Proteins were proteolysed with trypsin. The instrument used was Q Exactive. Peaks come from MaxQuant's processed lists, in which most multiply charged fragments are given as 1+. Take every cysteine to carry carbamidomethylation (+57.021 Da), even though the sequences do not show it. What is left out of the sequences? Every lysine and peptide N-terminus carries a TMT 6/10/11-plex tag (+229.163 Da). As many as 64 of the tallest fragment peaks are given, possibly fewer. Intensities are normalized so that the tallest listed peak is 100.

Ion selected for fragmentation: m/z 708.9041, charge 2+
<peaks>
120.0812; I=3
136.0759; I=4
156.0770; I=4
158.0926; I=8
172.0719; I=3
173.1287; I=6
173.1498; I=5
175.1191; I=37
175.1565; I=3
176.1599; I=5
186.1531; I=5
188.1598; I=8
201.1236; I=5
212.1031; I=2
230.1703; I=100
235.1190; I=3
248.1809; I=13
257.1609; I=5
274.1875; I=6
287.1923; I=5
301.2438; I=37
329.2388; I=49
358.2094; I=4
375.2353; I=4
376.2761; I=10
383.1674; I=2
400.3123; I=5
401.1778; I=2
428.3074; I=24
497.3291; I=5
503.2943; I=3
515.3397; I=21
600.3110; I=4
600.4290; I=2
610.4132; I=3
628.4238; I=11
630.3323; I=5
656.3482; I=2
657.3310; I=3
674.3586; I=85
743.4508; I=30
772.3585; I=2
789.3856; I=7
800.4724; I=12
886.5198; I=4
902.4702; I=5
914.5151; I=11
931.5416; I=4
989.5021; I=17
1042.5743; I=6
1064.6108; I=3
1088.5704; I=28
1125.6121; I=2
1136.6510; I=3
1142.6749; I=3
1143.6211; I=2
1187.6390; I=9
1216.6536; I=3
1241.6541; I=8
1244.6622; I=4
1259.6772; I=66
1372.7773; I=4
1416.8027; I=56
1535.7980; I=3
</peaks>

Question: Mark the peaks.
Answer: y1 = 175.1191; y2 = 274.1875; y3 = 375.2353; y4 = 503.2943; y6 = 674.3586; y7 = 789.3856; y8 = 902.4702; y9 = 989.5021; y10 = 1088.5704; b1 = 329.2388; b2 = 428.3074; b3 = 515.3397; b4 = 628.4238; b5 = 743.4508; b6 = 800.4724; b7 = 914.5151; b8 = 1042.5743; b9 = 1143.6211; y1-NH3 = 158.0926; y2-NH3 = 257.1609; y3-NH3 = 358.2094; y5-NH3 = 600.3110; y6-H2O = 656.3482; y6-NH3 = 657.3310; y7-NH3 = 772.3585; b3-H2O = 497.3291; b4-H2O = 610.4132; b9-H2O = 1125.6121; a1 = 301.2438; a2 = 400.3123; a4 = 600.4290; a7 = 886.5198; parent = 1416.8027; internal GN = 172.0719; internal SL-CO = 173.1287; internal SL = 201.1236; internal GNQT = 401.1778; whole tag = 230.1703

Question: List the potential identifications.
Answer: VVSLDGNQTVR (confident, 99%)

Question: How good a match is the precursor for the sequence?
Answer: Compared with the calculated m/z (708.9040), the error amounts to +0.1 ppm.

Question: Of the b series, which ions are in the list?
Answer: b1, b2, b3, b4, b5, b6, b7, b8 and b9.

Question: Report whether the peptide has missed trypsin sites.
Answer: None.